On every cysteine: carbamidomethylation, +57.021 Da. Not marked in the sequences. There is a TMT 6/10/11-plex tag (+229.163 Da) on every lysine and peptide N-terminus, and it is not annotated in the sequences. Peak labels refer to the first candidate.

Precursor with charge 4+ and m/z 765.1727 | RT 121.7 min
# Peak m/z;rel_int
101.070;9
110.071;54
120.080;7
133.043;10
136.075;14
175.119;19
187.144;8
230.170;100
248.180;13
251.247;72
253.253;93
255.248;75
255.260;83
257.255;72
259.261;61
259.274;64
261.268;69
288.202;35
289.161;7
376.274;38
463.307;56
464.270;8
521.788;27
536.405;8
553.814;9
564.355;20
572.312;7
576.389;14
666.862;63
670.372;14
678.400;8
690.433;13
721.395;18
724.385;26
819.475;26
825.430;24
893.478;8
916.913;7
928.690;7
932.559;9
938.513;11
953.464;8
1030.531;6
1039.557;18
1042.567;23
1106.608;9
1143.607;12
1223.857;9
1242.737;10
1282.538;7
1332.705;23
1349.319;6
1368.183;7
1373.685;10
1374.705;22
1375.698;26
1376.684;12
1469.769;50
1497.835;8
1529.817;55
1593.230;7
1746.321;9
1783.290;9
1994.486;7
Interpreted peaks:
y1 376.274
y2 463.307
y3 576.389
y4 690.433
y5 819.475
y6 932.559
b5++ 553.814
b7 1332.705
b7++ 666.862
b8 1469.769
imm Q 101.070
imm H 110.071
imm F 120.080
imm C(cam) 133.043
intact tag 230.170
Suggested sequence: KFENEPEHLVCGVQIENLSK
Confidence in the match: 90%
Chemical formula: C127[13C]12H224N31[15N]3O40S
Error: +1.4 ppm
Matched intensity: 29%
Cleavages seen: 9 of 19
From protein: ATP-binding cassette sub-family A member 2 (MGAL_10B086434, A0A8B6GCS2)
Protein positions: 1031-1050
Species: Mytilus galloprovincialis
Precursor neutral mass: 3056.662 Da
Order not fixed by the main ion series: K1-E5, P6-E7, L9-Q14

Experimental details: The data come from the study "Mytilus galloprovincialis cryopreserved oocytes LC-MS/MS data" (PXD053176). The sample was obtained from Mytilus galloprovincialis. Experimental condition: material: oocytes; multiplexed conditions: seawater control, DMSO 1.5 M, ethylene glycol 1.5 M, each cryoprotectant with flash freezing or monitored slow freezing; fraction: 5. The proteins were cleaved with trypsin. Acquisition was done on LTQ Orbitrap Elite.